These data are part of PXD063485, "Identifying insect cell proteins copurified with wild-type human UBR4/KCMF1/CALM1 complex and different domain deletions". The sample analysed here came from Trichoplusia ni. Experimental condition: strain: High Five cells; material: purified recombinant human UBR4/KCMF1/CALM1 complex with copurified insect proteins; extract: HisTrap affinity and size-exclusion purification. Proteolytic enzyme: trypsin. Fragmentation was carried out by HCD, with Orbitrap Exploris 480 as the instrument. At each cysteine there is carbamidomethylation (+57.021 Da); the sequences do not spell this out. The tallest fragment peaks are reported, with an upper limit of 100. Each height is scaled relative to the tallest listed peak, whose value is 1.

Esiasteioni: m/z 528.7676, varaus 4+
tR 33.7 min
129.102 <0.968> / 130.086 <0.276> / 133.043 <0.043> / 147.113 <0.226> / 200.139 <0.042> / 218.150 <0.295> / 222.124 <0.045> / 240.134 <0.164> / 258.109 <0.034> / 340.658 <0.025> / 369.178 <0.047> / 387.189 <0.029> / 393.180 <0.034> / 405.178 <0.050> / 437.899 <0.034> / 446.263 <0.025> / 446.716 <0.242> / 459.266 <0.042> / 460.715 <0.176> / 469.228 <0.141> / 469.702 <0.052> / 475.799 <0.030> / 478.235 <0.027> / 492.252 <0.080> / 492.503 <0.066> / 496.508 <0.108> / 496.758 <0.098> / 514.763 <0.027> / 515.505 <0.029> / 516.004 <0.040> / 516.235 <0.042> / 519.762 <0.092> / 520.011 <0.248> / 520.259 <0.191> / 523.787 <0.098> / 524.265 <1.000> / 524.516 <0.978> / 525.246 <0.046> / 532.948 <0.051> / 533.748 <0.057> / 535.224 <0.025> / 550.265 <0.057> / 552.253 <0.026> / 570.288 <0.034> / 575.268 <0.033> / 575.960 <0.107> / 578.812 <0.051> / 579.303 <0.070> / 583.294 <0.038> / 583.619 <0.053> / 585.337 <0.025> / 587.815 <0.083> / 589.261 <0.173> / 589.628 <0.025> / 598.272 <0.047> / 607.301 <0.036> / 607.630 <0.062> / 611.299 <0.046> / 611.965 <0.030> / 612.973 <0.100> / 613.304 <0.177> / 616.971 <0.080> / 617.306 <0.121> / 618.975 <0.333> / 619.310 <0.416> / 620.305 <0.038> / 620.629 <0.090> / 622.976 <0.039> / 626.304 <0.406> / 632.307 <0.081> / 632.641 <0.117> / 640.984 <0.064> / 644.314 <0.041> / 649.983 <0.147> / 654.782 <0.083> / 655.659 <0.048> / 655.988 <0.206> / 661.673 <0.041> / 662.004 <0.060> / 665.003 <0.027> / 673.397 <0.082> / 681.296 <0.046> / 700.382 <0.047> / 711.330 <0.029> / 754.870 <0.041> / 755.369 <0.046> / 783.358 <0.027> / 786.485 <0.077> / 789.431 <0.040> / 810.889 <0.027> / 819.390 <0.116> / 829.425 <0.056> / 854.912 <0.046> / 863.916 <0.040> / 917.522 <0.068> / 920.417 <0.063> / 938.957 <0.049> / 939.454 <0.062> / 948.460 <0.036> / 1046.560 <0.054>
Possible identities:
1) EKEEREHQEMLARVEAK	high, 99%
Chemical formula: C87H146N28O31S; Monoisotopic mass: 2111.0430 Da; Precursor error: -0.8 ppm; Intensity explained: 65%; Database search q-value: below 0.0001; Taxon: Trichoplusia ni
Peaks accounted for: [(129.102, "y1-H2O+"), (130.086, "y1-NH3+"), (147.113, "y1+"), (200.139, "y2-H2O+"), (218.150, "y2+"), (240.134, "b2-H2O+"), (258.109, "internal QE"), (369.178, "b3-H2O+"), (387.189, "b3+"), (437.899, "y11+++"), (446.263, "y4+"), (459.266, "y8++"), (460.715, "b7-H2O++"), (496.508, "y16++++"), (496.758, "y16++++ isotope"), (516.235, "b4+"), (523.787, "y9++"), (524.265, "p-H2O++++"), (524.516, "p-NH3++++"), (532.948, "y13+++"), (533.748, "b8++"), (552.253, "internal EREH"), (575.960, "y14+++"), (578.812, "y10-H2O++"), (579.303, "y10-NH3++"), (585.337, "y5-NH3+"), (587.815, "y10++"), (589.261, "b9-H2O++"), (598.272, "b9++"), (618.975, "y15+++"), (619.310, "y15+++ isotope"), (632.307, "b15+++"), (632.641, "b15+++ isotope"), (654.782, "b10-H2O++"), (655.988, "b16+++"), (661.673, "y16+++"), (662.004, "y16+++ isotope"), (673.397, "y6+"), (711.330, "b11-H2O++"), (783.358, "b6-H2O+"), (786.485, "y7+"), (917.522, "y8+"), (920.417, "b7-H2O+"), (938.957, "b15-H2O++"), (939.454, "b15-NH3++"), (1046.560, "y9+")]